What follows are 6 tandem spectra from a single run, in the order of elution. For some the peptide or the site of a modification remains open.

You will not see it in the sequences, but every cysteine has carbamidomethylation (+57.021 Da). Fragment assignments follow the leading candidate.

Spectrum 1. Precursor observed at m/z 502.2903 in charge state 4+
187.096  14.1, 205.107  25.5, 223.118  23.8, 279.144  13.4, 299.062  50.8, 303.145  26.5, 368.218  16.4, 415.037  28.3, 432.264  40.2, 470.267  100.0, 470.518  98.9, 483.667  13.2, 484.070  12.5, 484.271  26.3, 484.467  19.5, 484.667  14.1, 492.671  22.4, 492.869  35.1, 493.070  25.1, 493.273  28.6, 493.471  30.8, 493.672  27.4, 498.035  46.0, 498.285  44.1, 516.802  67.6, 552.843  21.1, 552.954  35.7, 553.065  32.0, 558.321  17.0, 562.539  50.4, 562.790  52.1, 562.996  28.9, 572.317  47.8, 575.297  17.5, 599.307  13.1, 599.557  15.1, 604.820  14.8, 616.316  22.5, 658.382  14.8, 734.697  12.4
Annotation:
  432.264 y6++
  562.996 y14+++
  575.297 b5
  572.317 b10++
  658.382 y10-NH3++
  303.145 b2-NH3
  279.144 b5-H2O++
  498.035 prec-NH3++++
  498.285 prec-NH3++++ M+1
Interpretation: YRPGTVALREIRRYQK
Confidence: very low, 30%

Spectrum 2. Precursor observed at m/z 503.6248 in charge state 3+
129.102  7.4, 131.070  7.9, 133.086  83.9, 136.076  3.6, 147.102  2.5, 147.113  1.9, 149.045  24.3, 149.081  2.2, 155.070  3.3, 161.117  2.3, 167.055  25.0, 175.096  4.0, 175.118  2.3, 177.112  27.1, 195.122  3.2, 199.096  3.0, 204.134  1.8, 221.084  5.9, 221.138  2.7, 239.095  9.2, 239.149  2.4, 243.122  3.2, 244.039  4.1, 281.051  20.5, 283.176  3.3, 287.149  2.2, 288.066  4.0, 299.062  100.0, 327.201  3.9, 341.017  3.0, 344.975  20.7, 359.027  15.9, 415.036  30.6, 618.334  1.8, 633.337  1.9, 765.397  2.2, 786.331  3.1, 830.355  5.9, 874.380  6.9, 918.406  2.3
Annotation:
  147.113 y1 +K
  204.134 y2 +G
  633.337 y6
  129.102 y1-H2O
Interpretation: LLIHQSLAGCVIGK
Confidence: low, 60%

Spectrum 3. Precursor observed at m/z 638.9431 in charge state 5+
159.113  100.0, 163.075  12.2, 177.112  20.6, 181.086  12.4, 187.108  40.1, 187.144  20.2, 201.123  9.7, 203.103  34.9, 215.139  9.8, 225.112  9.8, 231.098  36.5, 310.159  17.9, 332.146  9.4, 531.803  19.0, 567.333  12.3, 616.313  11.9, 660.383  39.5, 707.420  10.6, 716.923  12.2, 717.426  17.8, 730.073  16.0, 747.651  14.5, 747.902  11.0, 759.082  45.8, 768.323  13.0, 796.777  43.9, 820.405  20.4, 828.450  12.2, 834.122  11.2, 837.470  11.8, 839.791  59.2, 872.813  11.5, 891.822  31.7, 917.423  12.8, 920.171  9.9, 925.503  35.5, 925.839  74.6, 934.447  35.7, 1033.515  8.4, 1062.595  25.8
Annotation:
  567.333 y10++
  660.383 y12++ +SV
  716.923 y13++ +L
  730.073 y19+++
  759.082 y20+++ +S
  796.777 y21+++ +L
  839.791 y22+++ +E
  872.813 y23+++ +V
  891.822 y24+++ +G
  925.503 y25+++ +T
  187.108 b2 +SV
  159.113 a2
  201.123 internal VT
  203.103 internal TE-CO
  231.098 internal TE
  332.146 internal TET
  717.426 y13++ M+1
  925.839 y25+++ M+1
Interpretation: SVTETGVELSNEERNLLSVAYKNVVGARR
Confidence: fairly high, 90%
Calculated mass: 3189.6742 Da

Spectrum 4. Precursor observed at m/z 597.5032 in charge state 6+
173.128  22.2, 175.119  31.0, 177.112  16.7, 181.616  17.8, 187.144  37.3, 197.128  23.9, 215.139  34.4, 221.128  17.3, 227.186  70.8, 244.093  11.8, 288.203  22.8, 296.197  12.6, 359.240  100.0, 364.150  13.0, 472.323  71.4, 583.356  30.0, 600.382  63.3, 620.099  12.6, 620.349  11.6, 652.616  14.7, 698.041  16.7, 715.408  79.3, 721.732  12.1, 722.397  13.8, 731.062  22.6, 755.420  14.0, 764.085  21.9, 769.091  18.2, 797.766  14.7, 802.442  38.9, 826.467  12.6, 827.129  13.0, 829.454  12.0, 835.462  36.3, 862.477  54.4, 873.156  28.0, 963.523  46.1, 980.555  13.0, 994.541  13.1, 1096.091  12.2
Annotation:
  175.119 y1 +R
  288.203 y2 +L
  359.240 y3 +A
  472.323 y4 +L
  600.382 y5 +Q
  715.408 y6 +D
  862.477 y7 +F
  963.523 y8 +T
  215.139 b2 +LT
  802.442 b22+++
  835.462 b23+++ +V
  873.156 b24+++ +L
  583.356 y5-NH3
  197.128 b2-H2O
  296.197 b3-H2O
  187.144 a2
  244.093 internal DQ
  364.150 internal TFD
Interpretation: LTVCALHVTQTARERILKAGGEVLTFDQLALR
Confidence: fairly high, 90%
Calculated mass: 3578.9719 Da

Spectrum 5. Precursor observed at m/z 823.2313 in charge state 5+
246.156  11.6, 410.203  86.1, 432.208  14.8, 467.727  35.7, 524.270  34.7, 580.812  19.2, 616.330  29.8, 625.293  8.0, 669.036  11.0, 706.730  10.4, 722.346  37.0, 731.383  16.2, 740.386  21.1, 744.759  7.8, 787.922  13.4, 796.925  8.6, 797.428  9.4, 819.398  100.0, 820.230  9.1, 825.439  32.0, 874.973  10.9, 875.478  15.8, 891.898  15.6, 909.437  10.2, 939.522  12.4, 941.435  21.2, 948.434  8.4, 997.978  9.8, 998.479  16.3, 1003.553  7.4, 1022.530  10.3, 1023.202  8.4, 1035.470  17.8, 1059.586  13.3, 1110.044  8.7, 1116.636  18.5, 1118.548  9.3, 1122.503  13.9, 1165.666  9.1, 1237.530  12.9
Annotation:
  246.156 y2 +AR
  625.293 y5 +YSE
  722.346 y6 +P
  819.398 y7 +P
  410.203 y7++
  948.434 y8 +E
Interpretation: (ac)-NGQTREHALLAFTLGVKQLIVGVNKMDSTEPPYSEAR
Confidence: low, 55%

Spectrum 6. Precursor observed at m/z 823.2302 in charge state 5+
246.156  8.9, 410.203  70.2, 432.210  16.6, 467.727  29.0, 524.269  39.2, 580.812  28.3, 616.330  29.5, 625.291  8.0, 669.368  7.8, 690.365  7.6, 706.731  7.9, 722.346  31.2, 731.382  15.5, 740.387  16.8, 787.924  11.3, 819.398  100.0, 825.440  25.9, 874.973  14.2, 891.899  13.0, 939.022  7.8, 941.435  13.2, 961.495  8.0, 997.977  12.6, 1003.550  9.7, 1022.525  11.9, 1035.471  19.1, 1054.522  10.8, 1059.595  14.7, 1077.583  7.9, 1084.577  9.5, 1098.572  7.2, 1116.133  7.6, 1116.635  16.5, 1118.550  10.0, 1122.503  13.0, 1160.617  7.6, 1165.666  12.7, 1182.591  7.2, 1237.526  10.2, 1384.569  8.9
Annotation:
  246.156 y2 +AR
  625.291 y5 +YSE
  722.346 y6 +P
  819.398 y7 +P
  410.203 y7++
  1098.572 b30+++
Interpretation: (ac)-NGQTREHALLAFTLGVKQLIVGVNKMDSTEPPYSEAR
Confidence: low, 50%

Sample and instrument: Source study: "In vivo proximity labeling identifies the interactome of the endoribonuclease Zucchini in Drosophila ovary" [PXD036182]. Derived from Drosophila melanogaster. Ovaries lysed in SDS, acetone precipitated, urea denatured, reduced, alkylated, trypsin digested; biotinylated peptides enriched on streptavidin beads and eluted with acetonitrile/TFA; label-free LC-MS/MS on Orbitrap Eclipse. The sample: material: ovary; extract: streptavidin-enriched biotinylated peptides. Proteolysis was carried out with trypsin. MS/MS on Orbitrap Eclipse, fragmentation by HCD.